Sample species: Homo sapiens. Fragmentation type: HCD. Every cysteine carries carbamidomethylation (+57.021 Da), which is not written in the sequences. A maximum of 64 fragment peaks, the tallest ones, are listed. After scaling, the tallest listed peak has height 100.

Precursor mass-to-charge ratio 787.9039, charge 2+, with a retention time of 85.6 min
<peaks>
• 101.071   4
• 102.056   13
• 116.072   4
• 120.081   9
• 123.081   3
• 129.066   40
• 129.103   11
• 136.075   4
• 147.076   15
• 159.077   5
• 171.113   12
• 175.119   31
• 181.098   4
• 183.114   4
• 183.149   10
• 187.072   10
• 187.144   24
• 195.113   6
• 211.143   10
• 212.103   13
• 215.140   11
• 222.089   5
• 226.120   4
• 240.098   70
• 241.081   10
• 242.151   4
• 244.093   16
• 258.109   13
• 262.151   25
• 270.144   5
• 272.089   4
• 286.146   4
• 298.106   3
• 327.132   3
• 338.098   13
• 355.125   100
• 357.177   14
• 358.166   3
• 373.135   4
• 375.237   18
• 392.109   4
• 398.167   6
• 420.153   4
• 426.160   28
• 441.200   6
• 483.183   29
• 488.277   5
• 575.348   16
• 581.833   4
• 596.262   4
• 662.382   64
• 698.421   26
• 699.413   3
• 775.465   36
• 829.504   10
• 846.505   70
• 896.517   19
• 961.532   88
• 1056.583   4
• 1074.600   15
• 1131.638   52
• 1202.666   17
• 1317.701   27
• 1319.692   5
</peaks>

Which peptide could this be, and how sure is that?
EQDAGLDALSSIISR
Match probability: 99%
Could also be: nothing close

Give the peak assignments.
[(101.071, "imm Q"), (102.056, "a1"), (129.066, "AG internal"), (159.077, "DA-CO internal"), (171.113, "GL internal"), (175.119, "y1"), (187.072, "DA internal"), (240.098, "b2-H2O"), (241.081, "b2-NH3"), (242.151, "AGL internal"), (244.093, "QD internal"), (258.109, "b2"), (262.151, "y2"), (355.125, "b3-H2O"), (357.177, "DAGL internal"), (373.135, "b3"), (375.237, "y3"), (426.160, "b4-H2O"), (483.183, "b5-H2O"), (575.348, "y5"), (596.262, "b6-H2O"), (662.382, "y6"), (775.465, "y7"), (846.505, "y8"), (961.532, "y9"), (1131.638, "y11"), (1202.666, "y12"), (1317.701, "y13")]

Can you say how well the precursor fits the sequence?
Expected m/z 787.9047; deviation -1.0 ppm.

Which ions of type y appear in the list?
y1, y2, y3, y5, y6, y7, y8, y9, y11, y12 and y13.

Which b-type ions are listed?
b2 and b3.

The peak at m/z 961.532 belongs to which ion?
m/z: 961.532 | Ion: y9 | Description: the last 9 residues (DALSSIISR), charge 1+